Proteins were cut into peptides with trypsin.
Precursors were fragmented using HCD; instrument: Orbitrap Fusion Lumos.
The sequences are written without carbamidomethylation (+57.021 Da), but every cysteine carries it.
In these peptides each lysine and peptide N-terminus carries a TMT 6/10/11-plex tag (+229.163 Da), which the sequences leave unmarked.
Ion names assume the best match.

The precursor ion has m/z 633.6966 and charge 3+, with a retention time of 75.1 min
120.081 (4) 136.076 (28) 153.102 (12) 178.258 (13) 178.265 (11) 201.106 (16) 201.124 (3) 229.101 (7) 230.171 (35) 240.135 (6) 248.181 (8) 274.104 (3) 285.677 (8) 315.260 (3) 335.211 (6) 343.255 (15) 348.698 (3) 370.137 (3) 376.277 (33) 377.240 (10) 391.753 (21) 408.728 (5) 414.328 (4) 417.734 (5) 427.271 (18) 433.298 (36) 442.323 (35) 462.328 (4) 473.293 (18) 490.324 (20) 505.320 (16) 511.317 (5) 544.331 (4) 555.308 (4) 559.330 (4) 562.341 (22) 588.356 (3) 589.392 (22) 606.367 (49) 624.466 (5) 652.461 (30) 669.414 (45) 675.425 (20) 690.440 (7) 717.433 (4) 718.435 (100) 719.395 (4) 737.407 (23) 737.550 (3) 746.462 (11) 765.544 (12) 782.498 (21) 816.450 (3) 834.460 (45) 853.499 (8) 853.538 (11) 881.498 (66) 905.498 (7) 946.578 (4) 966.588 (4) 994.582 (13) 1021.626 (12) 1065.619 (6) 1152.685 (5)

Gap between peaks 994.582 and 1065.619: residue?
The gap comes to 71.037. The residue that fits is alanine (A), residue mass 71.037.

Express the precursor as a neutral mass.
Using (m/z − 1.00728) × 3, the mass is 1898.068 Da.

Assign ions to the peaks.
376.277	y1
505.320	y2
606.367	y3
737.407	y4
834.460	y5
417.734	y5^2
905.498	y6
377.240	b1
490.324	b2
589.392	b3
718.435	b4
881.498	b5
994.582	b6
1065.619	b7
588.356	y3-H2O
719.395	y4-H2O
816.450	y5-H2O
408.728	y5-H2O^2
462.328	a2
690.440	a4
853.499	a5
966.588	a6
201.106	PM-CO internal
229.101	PM internal
120.081	immonium F
136.076	immonium Y
230.171	cleaved tag

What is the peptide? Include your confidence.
{"FLVEYIAPMTEK": "99%"}
Likely interfering peptide: SGVPVLAVSLALEGK [z=3] - y2 433.298, b3 473.293, y3 562.341, b5 669.414, y4 675.425, y5 746.462, b6 782.498, b7 853.538, y7 946.578